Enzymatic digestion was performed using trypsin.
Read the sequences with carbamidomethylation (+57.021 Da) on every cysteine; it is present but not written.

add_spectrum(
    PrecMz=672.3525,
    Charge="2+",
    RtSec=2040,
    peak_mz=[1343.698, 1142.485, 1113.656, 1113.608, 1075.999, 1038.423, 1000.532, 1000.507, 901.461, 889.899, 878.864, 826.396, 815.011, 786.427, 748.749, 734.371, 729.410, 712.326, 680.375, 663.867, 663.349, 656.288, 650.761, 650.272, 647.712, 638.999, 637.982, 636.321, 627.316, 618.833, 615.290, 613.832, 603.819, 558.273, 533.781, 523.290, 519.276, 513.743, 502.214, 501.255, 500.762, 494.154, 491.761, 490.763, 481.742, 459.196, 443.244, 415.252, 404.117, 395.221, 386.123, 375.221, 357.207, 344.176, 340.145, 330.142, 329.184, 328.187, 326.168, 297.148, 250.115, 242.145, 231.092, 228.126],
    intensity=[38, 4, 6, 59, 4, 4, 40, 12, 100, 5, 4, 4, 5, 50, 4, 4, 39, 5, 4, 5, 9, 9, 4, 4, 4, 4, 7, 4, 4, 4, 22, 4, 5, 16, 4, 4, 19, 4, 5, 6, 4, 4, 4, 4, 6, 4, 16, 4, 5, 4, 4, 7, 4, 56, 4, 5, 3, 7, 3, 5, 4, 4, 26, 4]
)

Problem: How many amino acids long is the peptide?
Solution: The peptide is 13 residues long.

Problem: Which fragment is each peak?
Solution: y9 = 901.461, y11 = 1113.608, b3 = 344.176, y8 = 786.427, y10 = 1000.532, y7 = 729.410, prec = 1343.698, b2 = 231.092, b6 = 615.290, y5 = 519.276, b4 = 443.244, b5 = 558.273, prec-H2O++ = 663.349, IVD internal = 328.187, y3 = 375.221, y5-H2O = 501.255, y3-H2O = 357.207, a4 = 415.252, y10-H2O++ = 491.761, y10++ = 500.762, b3-H2O = 326.168

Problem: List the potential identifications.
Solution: TEIVDGPISGEVK
Confidence: 99%

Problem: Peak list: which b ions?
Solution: b2, b3, b4, b5 and b6.

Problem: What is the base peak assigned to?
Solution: The m/z 901.461 peak is y9, meaning the last 9 residues (DGPISGEVK), charge 1+.

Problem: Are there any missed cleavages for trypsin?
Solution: No site was missed.